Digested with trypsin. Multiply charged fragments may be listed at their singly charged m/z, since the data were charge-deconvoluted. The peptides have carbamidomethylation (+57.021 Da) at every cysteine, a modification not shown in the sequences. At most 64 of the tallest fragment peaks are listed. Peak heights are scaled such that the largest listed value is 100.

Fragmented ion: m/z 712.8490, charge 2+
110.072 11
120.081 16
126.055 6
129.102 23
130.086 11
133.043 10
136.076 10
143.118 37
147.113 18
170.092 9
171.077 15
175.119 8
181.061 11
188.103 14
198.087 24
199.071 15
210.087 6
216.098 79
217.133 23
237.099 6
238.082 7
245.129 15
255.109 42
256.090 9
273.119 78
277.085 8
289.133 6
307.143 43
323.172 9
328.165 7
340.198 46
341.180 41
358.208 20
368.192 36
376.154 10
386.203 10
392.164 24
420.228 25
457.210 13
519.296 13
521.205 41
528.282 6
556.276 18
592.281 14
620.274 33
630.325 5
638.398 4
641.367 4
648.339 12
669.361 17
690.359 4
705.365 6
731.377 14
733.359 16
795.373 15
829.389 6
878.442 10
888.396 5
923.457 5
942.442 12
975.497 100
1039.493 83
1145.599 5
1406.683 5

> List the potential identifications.
QSGIPFM[+15.9949]EVLCK (prob. 99%)

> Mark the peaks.
120.081	imm F
129.102	y1-H2O
130.086	y1-NH3
133.043	imm C(cam)
147.113	y1
188.103	a2
198.087	b2-H2O
199.071	b2-NH3
216.098	b2
217.133	int(PF-CO)
245.129	int(PF)
255.109	b3-H2O
256.090	b3-NH3
273.119	b3
277.085	int(M[+15.9949]E)
289.133	y2-H2O
307.143	y2
358.208	a4
368.192	b4-H2O
376.154	int(M[+15.9949]EV)
386.203	b4
392.164	int(PFM[+15.9949])
420.228	y3
519.296	y4
521.205	int(PFM[+15.9949]E)
620.274	int(PFM[+15.9949]EV)
630.325	b6
648.339	y5
731.377	y6-CH4SO
733.359	int(PFM[+15.9949]EVL)
795.373	y6
878.442	y7-CH4SO
888.396	b8-H2O
942.442	y7
975.497	y8-CH4SO
1039.493	y8
1145.599	y10-CH4SO

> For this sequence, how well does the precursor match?
The error is -0.4 ppm relative to the theoretical m/z of 712.8493.

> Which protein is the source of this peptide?
Amidophosphoribosyltransferase (LOC118262525, A0A9R0EY68, Spodoptera frugiperda), residues 412 to 423 (shared; other genes: 2).

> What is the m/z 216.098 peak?
The peak at m/z 216.098 is assigned to b2, which represents the first 2 residues (QS), charge 1+.